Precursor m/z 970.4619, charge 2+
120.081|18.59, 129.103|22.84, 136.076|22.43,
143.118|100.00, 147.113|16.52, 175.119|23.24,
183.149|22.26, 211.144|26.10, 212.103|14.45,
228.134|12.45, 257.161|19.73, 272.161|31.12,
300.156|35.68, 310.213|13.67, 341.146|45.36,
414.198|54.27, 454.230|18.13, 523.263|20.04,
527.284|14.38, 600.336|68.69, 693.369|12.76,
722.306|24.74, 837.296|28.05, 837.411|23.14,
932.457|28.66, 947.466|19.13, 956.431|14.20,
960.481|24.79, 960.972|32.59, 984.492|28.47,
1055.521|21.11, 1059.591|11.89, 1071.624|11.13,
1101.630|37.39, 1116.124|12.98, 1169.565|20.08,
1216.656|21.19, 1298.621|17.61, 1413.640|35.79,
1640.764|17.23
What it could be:
1. (+57.02)-IENIDENAFGSGLSFNR | 0.55
2. IE(+57.02)NIDENAFGSGLSFNR | 0.15
Marked peaks, taking the likeliest candidate: 120.08 [F immonium] | 143.12 [a1] | 175.12 [y1] | 228.13 [int(NI)] | 272.16 [a2] | 300.16 [b2] | 414.20 [b3] | 523.26 [y4] | 527.28 [b4] | 693.37 [y6] | 956.43 [b8] | 984.49 [y9] | 1055.52 [y10] | 1169.57 [y11] | 1298.62 [y12] | 1413.64 [y13] | 1640.76 [y15]

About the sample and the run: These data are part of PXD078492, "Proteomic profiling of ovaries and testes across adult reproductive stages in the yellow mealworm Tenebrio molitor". Origin (species): Tenebrio molitor. Recorded for this sample: material: ovary; time: 1 days post-eclosion. Enzyme used for proteolysis: trypsin. Measured on Q Exactive HF (HCD).